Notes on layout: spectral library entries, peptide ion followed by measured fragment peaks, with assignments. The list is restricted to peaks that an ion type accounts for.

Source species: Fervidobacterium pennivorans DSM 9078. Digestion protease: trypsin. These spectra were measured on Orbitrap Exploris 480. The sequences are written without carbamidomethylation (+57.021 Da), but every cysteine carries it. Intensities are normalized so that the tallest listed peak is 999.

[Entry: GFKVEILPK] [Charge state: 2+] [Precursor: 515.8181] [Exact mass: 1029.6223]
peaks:
129.102/999 = y1-H2O
244.166/699 = y2
177.102/270 = a2
120.081/246 = F immonium
698.444/193 = y6
147.113/193 = y1
226.155/139 = y2-H2O
674.384/126 = b6
413.773/107 = y7++
342.203/96 = VEI internal
599.379/96 = y5
826.540/93 = y7
787.472/76 = b7
432.260/75 = b4
130.086/72 = y1-NH3
561.304/70 = b5
357.253/64 = y3
229.118/61 = VE internal
405.264/47 = y7-NH3++
205.097/31 = b2
276.172/29 = FK internal
201.123/24 = VE-CO internal
455.289/22 = VEIL internal
646.390/21 = a6
Match confidence: very high

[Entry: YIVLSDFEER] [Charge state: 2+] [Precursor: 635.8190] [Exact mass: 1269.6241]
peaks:
249.159/999 = a2
136.075/957 = Y immonium
994.481/922 = y8
277.154/639 = b2
895.413/590 = y7
782.329/527 = y6
120.081/313 = F immonium
580.269/236 = y4
185.165/200 = IV-CO internal
175.119/161 = y1
304.161/131 = y2
376.225/108 = b3
213.160/90 = IV internal
695.295/80 = y5
173.128/66 = LS-CO internal
201.123/52 = LS internal
1107.570/44 = y9
877.401/40 = y7-H2O
976.466/36 = y8-H2O
277.117/35 = FE internal
158.092/29 = y1-NH3
433.205/28 = y3
316.151/27 = LSD internal
977.455/25 = y8-NH3
Match confidence: very high

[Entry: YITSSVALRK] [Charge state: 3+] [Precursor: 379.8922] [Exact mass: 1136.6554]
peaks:
136.076/999 = Y immonium
129.102/486 = y1-H2O
249.160/171 = a2
487.335/160 = y4
147.113/145 = y1
673.434/122 = y6
130.086/103 = y1-NH3
760.464/95 = y7
586.401/58 = y5
431.264/49 = y8++
861.532/41 = y8
Match confidence: very high